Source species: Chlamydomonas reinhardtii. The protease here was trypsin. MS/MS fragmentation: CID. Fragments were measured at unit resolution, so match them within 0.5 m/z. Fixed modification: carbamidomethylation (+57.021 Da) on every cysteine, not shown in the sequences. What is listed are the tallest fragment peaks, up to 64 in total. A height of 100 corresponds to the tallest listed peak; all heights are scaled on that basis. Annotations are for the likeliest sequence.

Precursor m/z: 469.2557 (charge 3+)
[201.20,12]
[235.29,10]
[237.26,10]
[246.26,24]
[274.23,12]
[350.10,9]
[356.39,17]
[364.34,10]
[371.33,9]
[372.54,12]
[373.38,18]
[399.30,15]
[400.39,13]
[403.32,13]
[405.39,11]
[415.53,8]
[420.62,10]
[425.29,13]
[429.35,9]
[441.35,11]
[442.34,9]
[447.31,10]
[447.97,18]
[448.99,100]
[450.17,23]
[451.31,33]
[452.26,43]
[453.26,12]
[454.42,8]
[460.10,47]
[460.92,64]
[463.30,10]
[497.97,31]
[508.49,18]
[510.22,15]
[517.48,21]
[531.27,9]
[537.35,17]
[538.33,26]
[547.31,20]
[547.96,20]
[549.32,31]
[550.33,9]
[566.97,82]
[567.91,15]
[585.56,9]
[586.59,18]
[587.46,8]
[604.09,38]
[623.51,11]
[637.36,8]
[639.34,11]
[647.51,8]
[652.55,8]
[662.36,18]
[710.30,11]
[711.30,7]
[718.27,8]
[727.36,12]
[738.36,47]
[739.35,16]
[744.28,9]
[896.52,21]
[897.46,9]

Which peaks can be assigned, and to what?
549.32 is y4 | 662.36 is y5 +I | 896.52 is y7 +PH | 448.99 is y7^2 | 517.48 is y8^2 +H | 566.97 is y9^2 +V | 623.51 is y10^2 +L | 510.22 is b4 | 744.28 is b6 +PH | 429.35 is b7^2 +I | 531.27 is y4-H2O | 463.30 is prec-H2O^3 | 550.33 is y4 iso1 | 897.46 is y7 iso1

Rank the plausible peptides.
{"CLVHPHIVQFR": 0.99}

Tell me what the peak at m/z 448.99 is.
Peak m/z 448.99 -> y7^2: the last 7 residues (PHIVQFR), charge 2+.

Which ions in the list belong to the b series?
b4, b6 and b7.

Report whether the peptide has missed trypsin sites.
The peptide contains none.